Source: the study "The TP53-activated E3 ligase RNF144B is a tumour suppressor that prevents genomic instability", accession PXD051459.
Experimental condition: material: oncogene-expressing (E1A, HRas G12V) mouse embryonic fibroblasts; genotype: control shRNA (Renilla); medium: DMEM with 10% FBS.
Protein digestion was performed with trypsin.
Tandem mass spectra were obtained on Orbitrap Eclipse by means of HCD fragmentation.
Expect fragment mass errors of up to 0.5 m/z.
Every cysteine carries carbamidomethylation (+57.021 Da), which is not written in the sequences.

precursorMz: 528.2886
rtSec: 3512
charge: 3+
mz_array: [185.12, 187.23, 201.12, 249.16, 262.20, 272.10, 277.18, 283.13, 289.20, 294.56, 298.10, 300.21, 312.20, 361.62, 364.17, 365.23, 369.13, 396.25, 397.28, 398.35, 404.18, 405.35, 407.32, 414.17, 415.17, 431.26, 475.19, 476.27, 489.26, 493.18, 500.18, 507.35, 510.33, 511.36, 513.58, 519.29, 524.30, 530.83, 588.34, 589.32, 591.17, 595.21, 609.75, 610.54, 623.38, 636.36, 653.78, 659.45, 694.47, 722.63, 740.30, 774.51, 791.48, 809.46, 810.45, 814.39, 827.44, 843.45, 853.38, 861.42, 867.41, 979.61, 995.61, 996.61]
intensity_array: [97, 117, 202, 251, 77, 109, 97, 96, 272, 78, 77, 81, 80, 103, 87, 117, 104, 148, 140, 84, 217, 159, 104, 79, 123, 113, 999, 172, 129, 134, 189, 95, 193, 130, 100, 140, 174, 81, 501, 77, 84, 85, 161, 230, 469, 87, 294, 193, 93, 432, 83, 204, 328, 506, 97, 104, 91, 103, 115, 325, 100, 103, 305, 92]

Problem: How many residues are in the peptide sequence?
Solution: 15 residues long.

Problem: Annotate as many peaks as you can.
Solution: y3 (289.20); y4 (404.18); y5 (475.19); y6 (588.34); y6^2 (294.56); y7 (774.51); y8 (861.42); y8^2 (431.26); b5 (524.30); b6 (623.38); b6^2 (312.20); b7 (722.63); b8 (809.46); b9 (995.61); y3-NH3 (272.10); b3-NH3 (365.23); b8-H2O (791.48); b8-H2O^2 (396.25); y5 iso1 (476.27); y6 iso1 (589.32); b8 iso1 (810.45); b9 iso1 (996.61)

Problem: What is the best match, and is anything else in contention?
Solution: RPQAAVVSWLADGGR
Reliability: 0.99
Competing matches: none

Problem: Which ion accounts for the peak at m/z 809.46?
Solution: The ion at m/z 809.46 is b8, corresponding to the first 8 residues (RPQAAVVS), charge 1+.

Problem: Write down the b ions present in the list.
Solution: b5, b6, b7, b8 and b9.

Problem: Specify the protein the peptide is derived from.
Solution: Glucoside xylosyltransferase 1 (Gxylt1, Q3UHH8), residues 39 to 53.